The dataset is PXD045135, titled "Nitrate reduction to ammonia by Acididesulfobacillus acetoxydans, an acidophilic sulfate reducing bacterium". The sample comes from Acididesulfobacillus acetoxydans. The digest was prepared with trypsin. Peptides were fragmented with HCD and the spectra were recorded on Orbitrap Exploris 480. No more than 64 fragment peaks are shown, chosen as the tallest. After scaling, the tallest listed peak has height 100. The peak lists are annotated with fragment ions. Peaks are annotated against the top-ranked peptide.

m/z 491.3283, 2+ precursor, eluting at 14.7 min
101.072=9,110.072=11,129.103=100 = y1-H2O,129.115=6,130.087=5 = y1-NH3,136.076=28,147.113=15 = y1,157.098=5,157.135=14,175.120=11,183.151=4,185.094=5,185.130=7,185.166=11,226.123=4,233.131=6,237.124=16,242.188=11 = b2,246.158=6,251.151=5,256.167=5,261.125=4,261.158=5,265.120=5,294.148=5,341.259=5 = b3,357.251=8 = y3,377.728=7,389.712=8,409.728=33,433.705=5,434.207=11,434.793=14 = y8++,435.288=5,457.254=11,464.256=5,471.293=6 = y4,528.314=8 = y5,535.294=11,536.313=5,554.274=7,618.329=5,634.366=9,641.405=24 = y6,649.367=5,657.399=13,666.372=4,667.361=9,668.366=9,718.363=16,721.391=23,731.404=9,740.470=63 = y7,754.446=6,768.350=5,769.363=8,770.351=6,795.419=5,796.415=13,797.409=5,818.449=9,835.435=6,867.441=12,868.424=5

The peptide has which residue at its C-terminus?
Lysine, i.e. K.

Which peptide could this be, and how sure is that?
IKVLGNPIK
How sure: very strong
Other contenders: n/a
Probable second peptide in the scan: YPSVAGIM(+15.99)K [z=2] - 261.13 b2; 294.15 y2; 464.26 y4; 535.29 y5; 634.37 y6; 721.39 y7; 818.45 y8